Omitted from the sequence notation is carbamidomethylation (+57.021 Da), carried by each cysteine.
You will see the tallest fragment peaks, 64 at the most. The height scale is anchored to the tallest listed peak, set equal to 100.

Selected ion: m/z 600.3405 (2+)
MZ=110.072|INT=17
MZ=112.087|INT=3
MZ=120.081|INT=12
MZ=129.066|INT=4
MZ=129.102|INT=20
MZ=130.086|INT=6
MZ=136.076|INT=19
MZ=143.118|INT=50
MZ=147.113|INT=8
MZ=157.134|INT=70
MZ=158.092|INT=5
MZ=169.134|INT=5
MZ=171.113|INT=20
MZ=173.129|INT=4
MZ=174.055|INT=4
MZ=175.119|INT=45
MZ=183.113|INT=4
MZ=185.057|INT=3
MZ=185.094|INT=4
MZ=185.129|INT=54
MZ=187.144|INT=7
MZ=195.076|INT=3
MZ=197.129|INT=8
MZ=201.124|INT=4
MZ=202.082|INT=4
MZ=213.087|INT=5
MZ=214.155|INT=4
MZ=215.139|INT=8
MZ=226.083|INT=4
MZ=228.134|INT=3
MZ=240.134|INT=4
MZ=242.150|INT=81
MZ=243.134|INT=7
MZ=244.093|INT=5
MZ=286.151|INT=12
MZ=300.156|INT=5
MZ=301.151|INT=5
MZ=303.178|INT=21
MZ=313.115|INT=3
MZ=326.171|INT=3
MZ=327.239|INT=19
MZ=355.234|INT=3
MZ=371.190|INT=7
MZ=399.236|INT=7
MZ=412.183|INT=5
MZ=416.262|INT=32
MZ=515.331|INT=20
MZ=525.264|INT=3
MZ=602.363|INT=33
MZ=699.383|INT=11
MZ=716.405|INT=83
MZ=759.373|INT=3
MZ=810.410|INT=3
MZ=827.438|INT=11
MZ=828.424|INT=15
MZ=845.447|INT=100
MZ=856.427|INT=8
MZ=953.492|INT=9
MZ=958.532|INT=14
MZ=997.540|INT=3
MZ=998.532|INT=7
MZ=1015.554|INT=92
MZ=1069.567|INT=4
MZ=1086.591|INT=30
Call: LAGLENSVIQR [0.99]
Theoretical neutral mass: 1198.6670 Da
Matched intensity: 84%
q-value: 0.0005
Observed mass: 1198.666 Da
Order not shown by the fragments: none
Explained peaks:
m/z 175.119: y1
m/z 303.178: y2
m/z 416.262: y3
m/z 515.331: y4
m/z 602.363: y5
m/z 716.405: y6
m/z 845.447: y7
m/z 958.532: y8
m/z 1015.554: y9
m/z 1086.591: y10
m/z 185.129: b2
m/z 242.150: b3
m/z 355.234: b4
m/z 158.092: y1-17
m/z 286.151: y2-17
m/z 399.236: y3-17
m/z 699.383: y6-17
m/z 827.438: y7-18
m/z 828.424: y7-17
m/z 997.540: y9-18
m/z 998.532: y9-17
m/z 1069.567: y10-17
m/z 157.134: a2
m/z 214.155: a3
m/z 327.239: a4
m/z 129.066: internal AG
m/z 143.118: internal GL-28
m/z 171.113: internal GL
m/z 202.082: internal NS
m/z 215.139: internal LE-28
m/z 226.083: internal EN-18
m/z 243.134: internal LE
m/z 244.093: internal EN
m/z 300.156: internal GLE
m/z 301.151: internal NSV
m/z 371.190: internal AGLE
m/z 112.087: imm R-17

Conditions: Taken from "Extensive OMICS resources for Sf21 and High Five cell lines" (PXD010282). Organisms in this study: Spodoptera frugiperda and Trichoplusia ni. The sample: strain: Sf21; material: cells; extract: tryptic peptides, high pH reversed-phase prefractionated; method: MaxQuant Andromeda peak list, HCD FTMS. The proteins were cleaved with trypsin. Charge deconvolution was applied to those fragments whose charge was readable.